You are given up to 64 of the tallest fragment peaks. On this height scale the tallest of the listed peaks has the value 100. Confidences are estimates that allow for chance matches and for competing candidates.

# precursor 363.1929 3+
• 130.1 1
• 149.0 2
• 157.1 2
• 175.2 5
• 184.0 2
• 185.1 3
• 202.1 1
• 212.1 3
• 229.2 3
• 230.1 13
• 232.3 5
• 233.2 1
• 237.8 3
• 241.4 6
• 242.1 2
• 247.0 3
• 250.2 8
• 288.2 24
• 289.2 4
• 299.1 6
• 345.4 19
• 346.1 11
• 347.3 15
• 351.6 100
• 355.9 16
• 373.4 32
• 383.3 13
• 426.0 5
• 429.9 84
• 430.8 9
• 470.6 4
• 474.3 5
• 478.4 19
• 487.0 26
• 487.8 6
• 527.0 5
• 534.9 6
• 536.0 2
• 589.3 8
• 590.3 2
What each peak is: y1 +R at 175.2; y2 +L at 288.2; y3 +W at 474.3; y3²⁺ at 237.8; y4 +D at 589.3; y5²⁺ +R at 373.4; y6²⁺ +L at 429.9; y7²⁺ +N at 487.0; b2 +N(+0.98)N at 230.1; b4²⁺ +LR at 250.2; b2-H2O at 212.1; y4 M+1 at 590.3
Sequence: N(+0.98)NLRDWLR 55%; NN(+0.98)LRDWLR 45%
Localization is not certain.

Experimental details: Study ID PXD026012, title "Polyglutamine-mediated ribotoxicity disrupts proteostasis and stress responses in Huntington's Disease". Organisms in this study: Homo sapiens and Mus musculus. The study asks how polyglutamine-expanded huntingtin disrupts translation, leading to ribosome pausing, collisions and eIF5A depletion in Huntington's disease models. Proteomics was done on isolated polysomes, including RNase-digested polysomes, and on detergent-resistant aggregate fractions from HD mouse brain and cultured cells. Recorded for this sample: method: CID, ion trap MS/MS peak list (MaxQuant). The digestion used trypsin. Fragment tolerance: 0.5 m/z.